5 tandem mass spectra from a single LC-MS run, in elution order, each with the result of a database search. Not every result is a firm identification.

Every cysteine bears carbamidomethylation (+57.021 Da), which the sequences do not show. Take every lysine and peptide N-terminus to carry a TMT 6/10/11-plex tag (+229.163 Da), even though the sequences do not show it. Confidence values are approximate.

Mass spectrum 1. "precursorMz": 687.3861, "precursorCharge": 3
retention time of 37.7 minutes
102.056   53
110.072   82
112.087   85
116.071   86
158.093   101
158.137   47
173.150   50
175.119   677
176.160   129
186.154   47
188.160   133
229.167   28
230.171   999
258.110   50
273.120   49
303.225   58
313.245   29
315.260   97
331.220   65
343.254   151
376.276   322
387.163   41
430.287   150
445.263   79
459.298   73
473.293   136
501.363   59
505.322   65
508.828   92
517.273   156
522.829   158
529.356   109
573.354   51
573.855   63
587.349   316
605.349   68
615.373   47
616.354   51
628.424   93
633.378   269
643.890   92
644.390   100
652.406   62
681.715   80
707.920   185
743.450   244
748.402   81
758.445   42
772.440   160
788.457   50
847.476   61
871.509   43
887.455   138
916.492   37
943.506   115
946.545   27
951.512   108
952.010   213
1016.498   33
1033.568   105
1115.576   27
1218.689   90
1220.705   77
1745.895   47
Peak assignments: y1 at 175.119; y4 at 517.273; y7 at 887.455; y8 at 1016.498; y9 at 1115.576; b1 at 331.220; b2 at 445.263; b4 2+ at 473.293; b5 2+ at 522.829; b6 2+ at 587.349; b7 2+ at 643.890; b8 2+ at 707.920; b9 2+ at 772.440; b12 2+ at 943.506; y1-NH3 at 158.093; y2-NH3 at 273.120; y3-NH3 at 387.163; a1 at 303.225; prec-NH3 3+ at 681.715; immonium E at 102.056; immonium R-NH3 at 112.087; tag ion at 230.171; b7 2+ 13C at 644.390
ID: TNE(+14.02)KVELQELNDR (good, 90%)
PTMs: methylation on E3; Precursor mass error: +2.4 ppm; Residues whose order the peaks leave open: E3-K4, L10-D12

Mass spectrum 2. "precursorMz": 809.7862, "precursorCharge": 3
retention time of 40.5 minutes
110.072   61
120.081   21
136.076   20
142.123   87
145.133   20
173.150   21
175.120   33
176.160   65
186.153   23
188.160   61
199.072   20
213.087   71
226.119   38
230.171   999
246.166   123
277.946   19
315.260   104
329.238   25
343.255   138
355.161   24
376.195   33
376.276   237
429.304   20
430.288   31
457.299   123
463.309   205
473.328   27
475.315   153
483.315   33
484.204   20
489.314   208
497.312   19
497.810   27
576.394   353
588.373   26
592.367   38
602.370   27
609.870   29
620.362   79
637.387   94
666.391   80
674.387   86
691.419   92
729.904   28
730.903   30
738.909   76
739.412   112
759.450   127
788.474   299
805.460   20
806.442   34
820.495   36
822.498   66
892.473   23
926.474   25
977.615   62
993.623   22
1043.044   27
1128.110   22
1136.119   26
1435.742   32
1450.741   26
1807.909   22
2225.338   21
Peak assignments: y1 at 376.276; y2 at 463.309; y3 at 576.394; y4 at 691.419; y5 at 788.474; y10 at 1450.741; y13 2+ at 1043.044; b1 at 343.255; b2 at 457.299; b3 at 620.362; b4 at 977.615; b4 2+ at 489.314; b6 2+ at 609.870; b7 2+ at 674.387; b8 2+ at 738.909; b11 2+ at 926.474; b8-H2O 2+ at 729.904; a1 at 315.260; a2 at 429.304; a3 at 592.367; internal PD at 213.087; immonium Y at 136.076; tag ion at 230.171; b8 2+ 13C at 739.412
ID: LNYKP(+15.99)QEEYPDLSK (fair, 75%)

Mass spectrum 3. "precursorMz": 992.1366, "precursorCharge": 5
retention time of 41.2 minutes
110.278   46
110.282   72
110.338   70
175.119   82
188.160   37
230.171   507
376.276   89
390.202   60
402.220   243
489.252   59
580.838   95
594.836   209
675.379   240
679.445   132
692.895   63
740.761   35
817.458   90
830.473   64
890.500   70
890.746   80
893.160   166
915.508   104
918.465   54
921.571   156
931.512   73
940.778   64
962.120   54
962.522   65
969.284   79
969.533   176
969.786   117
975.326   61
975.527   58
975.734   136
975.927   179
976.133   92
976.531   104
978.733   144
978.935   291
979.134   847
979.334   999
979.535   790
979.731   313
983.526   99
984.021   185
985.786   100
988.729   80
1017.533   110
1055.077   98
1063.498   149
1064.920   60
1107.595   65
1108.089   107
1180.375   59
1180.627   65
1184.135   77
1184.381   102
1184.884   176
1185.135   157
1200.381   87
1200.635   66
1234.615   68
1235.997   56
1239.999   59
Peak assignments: y1 at 175.119; y6 at 675.379; y8 at 918.465; y9 at 1017.533; b2 at 402.220; b3 at 489.252; b8 2+ at 594.836; b10 2+ at 692.895; b14 2+ at 931.512; b19 3+ at 893.160; prec-CH4SO 5+ at 978.733; tag ion at 230.171; prec-CH4SO 5+ 13C at 978.935; prec-CH4SO 5+ 13C2 at 979.134; prec-CH4SO 5+ 13C3 at 979.334
ID: GDSPASSKPVSINYKTEIDKPSQM(+15.99)QVTDVQDNSISVR via the M+3 peak (fair, 75%); else GDSPASSKPVSINYKTEIDKP(+15.99)SQMQVTDVQDNSISVR via the M+3 peak (speculative, 15%)
Protein: Fibronectin (Fn1, P11276)

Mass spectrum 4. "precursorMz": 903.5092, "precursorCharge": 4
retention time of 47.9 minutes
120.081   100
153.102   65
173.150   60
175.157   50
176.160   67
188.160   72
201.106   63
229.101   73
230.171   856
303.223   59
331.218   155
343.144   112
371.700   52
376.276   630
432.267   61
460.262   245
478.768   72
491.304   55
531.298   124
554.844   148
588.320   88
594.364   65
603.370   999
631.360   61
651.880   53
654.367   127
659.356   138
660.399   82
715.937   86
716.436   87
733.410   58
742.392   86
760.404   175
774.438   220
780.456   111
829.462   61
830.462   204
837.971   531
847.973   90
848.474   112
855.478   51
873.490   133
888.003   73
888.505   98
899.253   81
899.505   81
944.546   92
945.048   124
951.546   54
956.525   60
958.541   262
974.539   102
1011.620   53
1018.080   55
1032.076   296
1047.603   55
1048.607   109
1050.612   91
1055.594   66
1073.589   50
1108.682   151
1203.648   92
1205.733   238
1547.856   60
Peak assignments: y1 at 376.276; y2 at 491.304; y3 at 654.367; y4 at 1011.620; y5 at 1108.682; y5 2+ at 554.844; y6 at 1205.733; y6 2+ at 603.370; y9 at 1547.856; y9 2+ at 774.438; y10 2+ at 847.973; b1 at 331.218; b2 at 460.262; b3 at 531.298; b4 at 588.320; b5 at 659.356; b6 at 760.404; b7 at 873.490; b8 at 974.539; b10 2+ at 715.937; b11 2+ at 780.456; b12 2+ at 837.971; b14 2+ at 958.541; b15 2+ at 1032.076; y6-H2O 2+ at 594.364; y7-NH3 2+ at 651.880; b6-H2O at 742.392; b7-H2O at 855.478; b8-H2O at 956.525; b9-H2O at 1055.594; b12-NH3 2+ at 829.462; a1 at 303.223; a2 at 432.267; a5 at 631.360; internal PM-CO at 201.106; internal PM at 229.101; internal PMN at 343.144; internal PKYD at 733.410; internal PPKYD at 830.462; immonium F at 120.081; tag ion at 230.171; b10 2+ 13C at 716.436; y10 2+ 13C at 848.474
ID: TEAGATLTVKEDQIFPMNPPKYDK via the M+1 peak (firm, 99%)
PTMs: only the fixed ones; Protein: Myosin-2 (Myh2, G3UW82); Residues whose order the peaks leave open: V9-K10, Q13-I14, P16-N18

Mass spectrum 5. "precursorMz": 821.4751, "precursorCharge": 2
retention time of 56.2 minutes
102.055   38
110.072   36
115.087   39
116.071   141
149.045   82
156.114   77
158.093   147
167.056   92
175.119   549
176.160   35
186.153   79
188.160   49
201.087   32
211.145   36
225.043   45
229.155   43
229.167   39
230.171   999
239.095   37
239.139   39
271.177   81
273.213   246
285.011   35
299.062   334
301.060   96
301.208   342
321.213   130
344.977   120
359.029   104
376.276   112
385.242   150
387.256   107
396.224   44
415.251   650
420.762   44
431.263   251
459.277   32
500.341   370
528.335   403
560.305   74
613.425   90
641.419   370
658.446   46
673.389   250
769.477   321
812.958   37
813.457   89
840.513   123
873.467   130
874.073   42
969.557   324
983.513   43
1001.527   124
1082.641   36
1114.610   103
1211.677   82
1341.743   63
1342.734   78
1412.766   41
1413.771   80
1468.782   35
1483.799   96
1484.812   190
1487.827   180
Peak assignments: y1 at 175.119; y3 at 431.263; y4 at 560.305; y5 at 673.389; y7 at 873.467; y8 at 1001.527; y9 at 1114.610; y11 at 1341.743; b1 at 301.208; b2 at 415.251; b3 at 528.335; b4 at 641.419; b5 at 769.477; b6 at 840.513; b7 at 969.557; b8 at 1082.641; b9 at 1211.677; y1-NH3 at 158.093; y2-NH3 at 271.177; y8-H2O at 983.513; a1 at 273.213; a2 at 387.256; a3 at 500.341; a4 at 613.425; prec-NH3 2+ at 812.958; internal AE at 201.087; immonium E at 102.055; tag ion at 230.171
ID: ANLLQAEIEE(+14.02)LR (good, 90%)
PTMs: methylation on E10; Precursor mass error: +3.4 ppm; Residues whose order the peaks leave open: E10-L11

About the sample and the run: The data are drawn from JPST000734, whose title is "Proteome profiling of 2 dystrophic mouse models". The origin of the sample is Mus musculus. Sample conditions: strain: C57BL/6 background; material: tibialis anterior muscle; health: mixed: healthy and Duchenne muscular dystrophy models; time: 80 weeks of age; multiplexed genotypes: wild type, mdx, mdx52 (3 mice each); fraction: IEF fraction 67. The sample was digested using trypsin. The peptide ions were fragmented by HCD; the mass spectrometer was Q Exactive.